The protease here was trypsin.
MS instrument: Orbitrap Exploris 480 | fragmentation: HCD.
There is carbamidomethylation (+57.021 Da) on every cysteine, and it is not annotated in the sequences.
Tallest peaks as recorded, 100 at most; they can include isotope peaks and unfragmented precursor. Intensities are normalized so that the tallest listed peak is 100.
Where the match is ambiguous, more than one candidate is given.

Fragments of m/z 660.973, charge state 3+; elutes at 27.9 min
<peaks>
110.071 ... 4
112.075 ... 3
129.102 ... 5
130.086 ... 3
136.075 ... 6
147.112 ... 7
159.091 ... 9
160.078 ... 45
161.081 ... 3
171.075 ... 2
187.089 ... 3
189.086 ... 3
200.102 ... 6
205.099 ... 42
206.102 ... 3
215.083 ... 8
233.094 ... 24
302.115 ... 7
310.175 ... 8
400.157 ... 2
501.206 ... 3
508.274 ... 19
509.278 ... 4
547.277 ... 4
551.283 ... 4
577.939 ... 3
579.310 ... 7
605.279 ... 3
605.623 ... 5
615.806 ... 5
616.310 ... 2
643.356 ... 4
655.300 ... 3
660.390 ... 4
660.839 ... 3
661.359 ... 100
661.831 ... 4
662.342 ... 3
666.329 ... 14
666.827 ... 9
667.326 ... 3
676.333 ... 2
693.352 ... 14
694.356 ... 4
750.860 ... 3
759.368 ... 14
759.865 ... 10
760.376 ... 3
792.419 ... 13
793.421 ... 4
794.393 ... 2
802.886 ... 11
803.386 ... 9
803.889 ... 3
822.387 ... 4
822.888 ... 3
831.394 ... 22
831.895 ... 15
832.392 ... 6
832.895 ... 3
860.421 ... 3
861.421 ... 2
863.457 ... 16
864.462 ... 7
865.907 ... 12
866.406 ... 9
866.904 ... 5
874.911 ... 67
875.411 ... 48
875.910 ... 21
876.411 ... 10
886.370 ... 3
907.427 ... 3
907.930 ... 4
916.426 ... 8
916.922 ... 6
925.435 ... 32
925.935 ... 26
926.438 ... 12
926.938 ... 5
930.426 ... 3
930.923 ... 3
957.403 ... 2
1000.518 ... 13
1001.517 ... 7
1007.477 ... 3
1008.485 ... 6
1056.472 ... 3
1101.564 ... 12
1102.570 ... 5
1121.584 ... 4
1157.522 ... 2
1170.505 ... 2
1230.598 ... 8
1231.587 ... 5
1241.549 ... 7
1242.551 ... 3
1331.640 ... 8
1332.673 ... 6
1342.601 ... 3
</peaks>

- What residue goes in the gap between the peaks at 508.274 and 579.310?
  Here the gap is 71.036, a match for alanine (A) with its residue mass of 71.037.

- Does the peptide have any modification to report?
  No.

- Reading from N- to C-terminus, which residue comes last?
  Lysine, symbol K.

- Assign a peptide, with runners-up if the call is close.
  {"MTSGSWTETHAVNAPTYK": "very high"}

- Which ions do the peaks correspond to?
  874.911 y16²⁺, 875.411 y16²⁺ 13C, 205.099 a2, 925.435 y17²⁺, 925.935 y17²⁺ 13C, 233.094 b2, 831.394 y15²⁺, 875.910 y16²⁺ 13C2, 508.274 y4, 863.457 y8, 831.895 y15²⁺ 13C, 759.368 y13²⁺, 693.352 y6, 666.329 y12²⁺, 792.419 y7, 1000.518 y9, 865.907 y16-H2O²⁺, 1101.564 y10, 926.438 y17²⁺ 13C2, 802.886 y14²⁺, 759.865 y13²⁺ 13C, 876.411 y16²⁺ 13C3, 159.091 imm(W), 803.386 y14²⁺ 13C, 866.406 y16-H2O²⁺ 13C, 666.827 y12²⁺ 13C, 215.083 b2-H2O, 1331.640 y12, 1230.598 y11, 310.175 y2, 916.426 y17-H2O²⁺, 302.115 b3-H2O, 864.462 y8 13C, 1001.517 y9 13C, 147.112 y1, 579.310 y5, 136.075 imm(Y), 832.392 y15²⁺ 13C2, 916.922 y17-H2O²⁺ 13C, 926.938 y17²⁺ 13C3, 1102.570 y10 13C, 866.904 y16-H2O²⁺ 13C2, 615.806 y11²⁺, 129.102 y1-H2O, 509.278 y4 13C, 110.071 imm(H), 793.421 y7 13C, 694.356 y6 13C, 822.387 y15-H2O²⁺, 551.283 y10²⁺, 667.326 y12²⁺ 13C2, 206.102 a2 13C, 130.086 y1-NH3, 803.889 y14²⁺ 13C2, 655.300 precursor-NH3³⁺, 822.888 y15-H2O²⁺ 13C, 189.086 internal TS, 832.895 y15²⁺ 13C3, 750.860 y13-NH3²⁺, 676.333 y6-NH3, 616.310 y11²⁺ 13C, 171.075 internal TS-H2O

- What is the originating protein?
  Receptor-type tyrosine-protein phosphatase kappa (PTPRK, Q15262), residues 332 to 349.

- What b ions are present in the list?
  b2.

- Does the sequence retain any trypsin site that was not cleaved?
  No.